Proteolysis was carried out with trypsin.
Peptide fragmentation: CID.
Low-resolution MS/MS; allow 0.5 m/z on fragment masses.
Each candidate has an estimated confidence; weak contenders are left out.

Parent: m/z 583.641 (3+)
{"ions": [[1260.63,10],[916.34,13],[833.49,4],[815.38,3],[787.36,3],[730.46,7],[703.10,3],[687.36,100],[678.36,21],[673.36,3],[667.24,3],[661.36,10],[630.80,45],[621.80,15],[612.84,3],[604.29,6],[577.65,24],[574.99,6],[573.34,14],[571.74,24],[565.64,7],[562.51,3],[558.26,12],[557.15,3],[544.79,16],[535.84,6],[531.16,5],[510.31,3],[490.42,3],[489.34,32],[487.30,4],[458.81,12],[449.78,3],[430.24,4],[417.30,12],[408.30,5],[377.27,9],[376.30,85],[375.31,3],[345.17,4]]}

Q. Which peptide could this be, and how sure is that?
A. (tmt)-SIQGDGEGDGDLK(tmt) (confidence 0.99)

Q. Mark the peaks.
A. 376.30 = y(1), 377.27 = y(1) M+1, 408.30 = y(6)-H2O²⁺, 417.30 = y(6)²⁺, 430.24 = b(2), 449.78 = b(7)-H2O²⁺, 458.81 = b(7)²⁺, 487.30 = b(8)²⁺, 489.34 = y(2), 490.42 = y(2) M+1, 510.31 = y(8)²⁺, 535.84 = b(9)-H2O²⁺, 544.79 = b(9)²⁺, 558.26 = b(3), 573.34 = b(10)²⁺, 577.65 = p-H2O³⁺, 604.29 = y(3), 621.80 = b(11)-H2O²⁺, 630.80 = b(11)²⁺, 661.36 = y(4), 678.36 = b(12)-H2O²⁺, 687.36 = b(12)²⁺, 730.46 = b(5), 787.36 = b(6), 815.38 = y(6)-H2O, 833.49 = y(6), 916.34 = b(7), 1260.63 = b(11)

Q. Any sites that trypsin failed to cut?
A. Count: 0.

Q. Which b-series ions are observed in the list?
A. b2, b3, b5, b6, b7, b8, b9, b10, b11 and b12.

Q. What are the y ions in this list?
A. y1, y2, y3, y4, y6 and y8.

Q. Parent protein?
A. Beta-soluble NSF attachment protein (Napb, P28663), residues 286 to 298.